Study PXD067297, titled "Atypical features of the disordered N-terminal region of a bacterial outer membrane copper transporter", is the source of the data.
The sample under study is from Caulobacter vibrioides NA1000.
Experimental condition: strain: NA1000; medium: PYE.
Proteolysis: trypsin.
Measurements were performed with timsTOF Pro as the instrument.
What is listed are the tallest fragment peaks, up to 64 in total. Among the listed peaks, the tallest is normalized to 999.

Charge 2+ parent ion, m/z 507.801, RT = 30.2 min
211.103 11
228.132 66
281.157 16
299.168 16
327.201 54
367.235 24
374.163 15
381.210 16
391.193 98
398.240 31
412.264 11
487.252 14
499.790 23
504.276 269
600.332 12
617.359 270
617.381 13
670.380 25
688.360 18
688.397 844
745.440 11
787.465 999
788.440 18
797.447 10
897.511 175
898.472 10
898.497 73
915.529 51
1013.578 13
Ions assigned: 391.19 y_3 +SER | 504.28 y_4 +L | 617.36 y_5 +I | 688.40 y_6 +A | 787.47 y_7 +V | 915.53 y_8 +Q | 228.13 b_2 +VQ | 327.20 b_3 +V | 398.24 b_4 +A | 374.16 y_3-NH3 | 487.25 y_4-NH3 | 600.33 y_5-NH3 | 670.38 y_6-H2O | 897.51 y_8-H2O | 898.50 y_8-NH3 | 381.21 b_4-NH3 | 299.17 internal QVA
Top candidate: VQVAILSER 0.99
Modified residues: none | Calculated monoisotopic mass: 1013.5869 Da | Backbone bonds with an ion: 6 of 8 | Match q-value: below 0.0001 | Protein match: Small ribosomal subunit protein uS15 (rpsO, B8GWZ1) | Residues: 27-35 | Peptide ends: one end was not made by the enzyme | Residues the ladder does not order: S7-R9